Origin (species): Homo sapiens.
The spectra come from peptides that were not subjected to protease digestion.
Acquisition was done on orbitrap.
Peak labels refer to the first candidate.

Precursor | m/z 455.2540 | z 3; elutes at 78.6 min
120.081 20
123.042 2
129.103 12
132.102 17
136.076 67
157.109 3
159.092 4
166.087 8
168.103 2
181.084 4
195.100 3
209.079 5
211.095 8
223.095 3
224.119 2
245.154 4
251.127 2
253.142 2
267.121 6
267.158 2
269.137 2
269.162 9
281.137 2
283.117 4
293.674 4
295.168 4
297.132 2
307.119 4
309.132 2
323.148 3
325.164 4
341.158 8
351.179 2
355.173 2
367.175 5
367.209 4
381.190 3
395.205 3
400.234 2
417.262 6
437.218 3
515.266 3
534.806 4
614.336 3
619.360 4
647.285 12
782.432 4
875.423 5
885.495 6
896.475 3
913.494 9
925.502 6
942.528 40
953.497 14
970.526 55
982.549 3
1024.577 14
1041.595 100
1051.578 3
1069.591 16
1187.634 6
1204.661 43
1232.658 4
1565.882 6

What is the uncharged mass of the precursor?
The expression (m/z − 1.00728) × 3 evaluates to 1362.740 Da.

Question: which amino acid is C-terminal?
Leucine or isoleucine, written L/I.

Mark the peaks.
132.102 y1 +L, 295.168 y2 +Y, 417.262 b3 +RFI, 400.234 b6^2 +PRE, 913.494 b7 +N, 970.526 b8 +G, 1069.591 b9 +V, 1232.658 b10 +Y, 782.432 b6-NH3, 896.475 b7-NH3, 953.497 b8-NH3, 1051.578 b9-H2O, 942.528 a8, 1041.595 a9, 1204.661 a10, 120.081 immonium F, 136.076 immonium Y

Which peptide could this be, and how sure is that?
#1 RFIPRENGVYL (99%)

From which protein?
Filamin-A (FLNA, P21333), residues 2391 to 2401.

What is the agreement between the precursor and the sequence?
Theoretical m/z = 455.2542, thus error = -0.5 ppm.